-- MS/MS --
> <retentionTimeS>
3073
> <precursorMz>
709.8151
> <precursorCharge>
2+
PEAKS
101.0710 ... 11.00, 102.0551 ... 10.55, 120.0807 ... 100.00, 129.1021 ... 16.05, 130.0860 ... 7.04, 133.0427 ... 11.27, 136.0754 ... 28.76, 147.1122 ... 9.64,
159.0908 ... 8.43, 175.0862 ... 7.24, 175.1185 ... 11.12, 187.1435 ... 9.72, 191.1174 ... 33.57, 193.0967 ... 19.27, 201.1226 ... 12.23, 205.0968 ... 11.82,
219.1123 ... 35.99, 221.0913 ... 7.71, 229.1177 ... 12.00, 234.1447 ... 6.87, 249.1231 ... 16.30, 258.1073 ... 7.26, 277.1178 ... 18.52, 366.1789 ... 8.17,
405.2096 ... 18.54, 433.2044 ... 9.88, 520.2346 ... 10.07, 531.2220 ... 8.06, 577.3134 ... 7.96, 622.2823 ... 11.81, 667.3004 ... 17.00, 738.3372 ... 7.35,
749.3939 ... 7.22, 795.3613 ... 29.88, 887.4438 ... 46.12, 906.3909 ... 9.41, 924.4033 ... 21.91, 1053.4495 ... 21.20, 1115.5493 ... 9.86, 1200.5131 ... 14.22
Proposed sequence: AFFEEGAFDNSGK
P(correct): 99%
Close rivals: n/a
PTMs: none
Error: +0.4 ppm
Share of listed intensity explained: 61%
Cleavages seen: 9 of 12
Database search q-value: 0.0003
Order taken from the database: A1-F2, N10-G12
Explained peaks: 147.1122: y1, 405.2096: y4, 520.2346: y5, 667.3004: y6, 738.3372: y7, 795.3613: y8, 924.4033: y9, 1053.4495: y10, 1200.5131: y11, 219.1123: b2, 366.1789: b3, 129.1021: y1-H2O, 130.0860: y1-NH3, 906.3909: y9-H2O, 191.1174: a2, 249.1231: int(FE-CO), 258.1073: int(EGA), 277.1178: int(FE), 102.0551: imm. E, 120.0807: imm. F

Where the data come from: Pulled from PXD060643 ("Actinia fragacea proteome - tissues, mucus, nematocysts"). Organism(s): Actinia fragacea. Conditions of this sample: material: nematocysts; extract: SDT buffer protein extract, trypsin digest. Protease: trypsin. Instrument = Q Exactive HF.